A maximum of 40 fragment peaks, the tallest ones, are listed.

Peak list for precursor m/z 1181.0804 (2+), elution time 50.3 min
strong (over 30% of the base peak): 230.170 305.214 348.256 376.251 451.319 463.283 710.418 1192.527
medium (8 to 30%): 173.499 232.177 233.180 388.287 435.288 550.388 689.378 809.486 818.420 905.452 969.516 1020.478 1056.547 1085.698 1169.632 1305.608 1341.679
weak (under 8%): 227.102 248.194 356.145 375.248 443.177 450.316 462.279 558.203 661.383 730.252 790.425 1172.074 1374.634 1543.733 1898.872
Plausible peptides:
1) [TMTpro]-ASPEESDGDLSC[Carbamidomethyl]VC[Carbamidomethyl]VK[TMTpro] - 99%
Modified residues: a TMTpro tag on the N-terminus, carbamidomethylation on C12, carbamidomethylation on C14 and a TMTpro tag on K16 | Calculated monoisotopic mass: 2360.1485 Da | Error: -1.0 ppm | Backbone bonds with an ion: 13 of 15 | Observed mass: 2360.146 Da | Order not shown by the fragments: P3-E4, G8-D9
Assigned peaks: 451.319 = y1, 376.251 = b1, 463.283 = b2, 710.418 = y3, 305.214 = whole tag, 348.256 = a1, 1192.527 = b9, 1020.478 = b7, 550.388 = y2, 818.420 = b5, 689.378 = b4, 1056.547 = y6, 809.486 = y4, 969.516 = y5, 435.288 = a2, 1341.679 = y9, 1169.632 = y7, 905.452 = b6, 1305.608 = b10, 661.383 = a4, 790.425 = a5, 558.203 = int(PEESD), 356.145 = int(PEE), 443.177 = int(SPEE), 1374.634 = b11-18, 1543.733 = y11, 1172.074 = p-18^2, 227.102 = int(PE), 1898.872 = y14

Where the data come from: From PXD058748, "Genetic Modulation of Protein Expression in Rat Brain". The sample derives from Rattus norvegicus. Enzyme: trypsin. Fragment spectra were generated by HCD and measured on Orbitrap Fusion.